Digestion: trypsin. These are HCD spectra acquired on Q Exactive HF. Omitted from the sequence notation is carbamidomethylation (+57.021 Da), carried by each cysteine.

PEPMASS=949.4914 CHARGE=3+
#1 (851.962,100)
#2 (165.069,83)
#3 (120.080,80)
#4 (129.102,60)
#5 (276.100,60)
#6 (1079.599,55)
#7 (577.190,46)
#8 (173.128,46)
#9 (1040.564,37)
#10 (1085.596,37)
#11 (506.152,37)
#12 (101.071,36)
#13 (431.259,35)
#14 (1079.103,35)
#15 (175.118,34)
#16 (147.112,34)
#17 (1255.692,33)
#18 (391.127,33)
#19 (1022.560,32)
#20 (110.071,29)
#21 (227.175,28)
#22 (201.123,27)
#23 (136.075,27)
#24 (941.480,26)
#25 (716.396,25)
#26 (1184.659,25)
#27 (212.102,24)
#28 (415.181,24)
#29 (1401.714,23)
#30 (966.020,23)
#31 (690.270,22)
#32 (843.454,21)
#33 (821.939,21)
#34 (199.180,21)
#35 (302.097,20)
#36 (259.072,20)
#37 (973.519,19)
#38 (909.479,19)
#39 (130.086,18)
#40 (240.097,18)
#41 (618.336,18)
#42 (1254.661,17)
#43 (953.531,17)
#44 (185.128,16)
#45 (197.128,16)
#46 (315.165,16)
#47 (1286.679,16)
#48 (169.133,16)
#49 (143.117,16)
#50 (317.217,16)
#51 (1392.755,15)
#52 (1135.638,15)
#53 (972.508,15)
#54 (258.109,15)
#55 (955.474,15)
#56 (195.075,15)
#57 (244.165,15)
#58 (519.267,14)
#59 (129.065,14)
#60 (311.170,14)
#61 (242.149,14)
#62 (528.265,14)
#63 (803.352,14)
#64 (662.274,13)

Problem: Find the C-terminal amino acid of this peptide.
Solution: K, that is, lysine.

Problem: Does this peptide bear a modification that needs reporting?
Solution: Yes, it has oxidation on M1.

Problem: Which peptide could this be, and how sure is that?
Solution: M[Oxidation]QDDAIIILDPVNHAVIQQGLDNGIK
Match confidence: 0.99
Alternative assignments: n/a

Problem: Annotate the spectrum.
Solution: y16 2+ = 851.962 | y1-H2O = 129.102 | b2 = 276.100 | y20 2+ M+1 = 1079.599 | b5 = 577.190 | y10 = 1085.596 | b4 = 506.152 | Q immonium = 101.071 | y4 = 431.259 | y20 2+ = 1079.103 | y1 = 147.112 | y12 = 1255.692 | b3 = 391.127 | y19 2+ = 1022.560 | H immonium = 110.071 | int. II = 227.175 | y7 = 716.396 | y11 = 1184.659 | b2-CH4SO = 212.102 | int. DDAI = 415.181 | y18 2+ = 966.020 | b6 = 690.270 | y16-NH3 2+ = 843.454 | int. II-CO = 199.180 | int. DDA = 302.097 | b2-NH3 = 259.072 | y17 2+ = 909.479 | y1-NH3 = 130.086 | int. PVNHAV = 618.336 | int. AI = 185.128 | int. PV = 197.128 | int. PV-CO = 169.133 | y3 = 317.217 | y13 = 1392.755 | y21 2+ = 1135.638 | y9 = 972.508 | y9-NH3 = 955.474 | int. PVNHA = 519.267 | int. PVN = 311.170 | int. IQ = 242.149 | b7 = 803.352

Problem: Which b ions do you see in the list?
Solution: b2, b3, b4, b5, b6 and b7.

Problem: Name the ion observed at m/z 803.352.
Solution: The ion at m/z 803.352 is b7, corresponding to the first 7 residues (MQDDAII), charge 1+.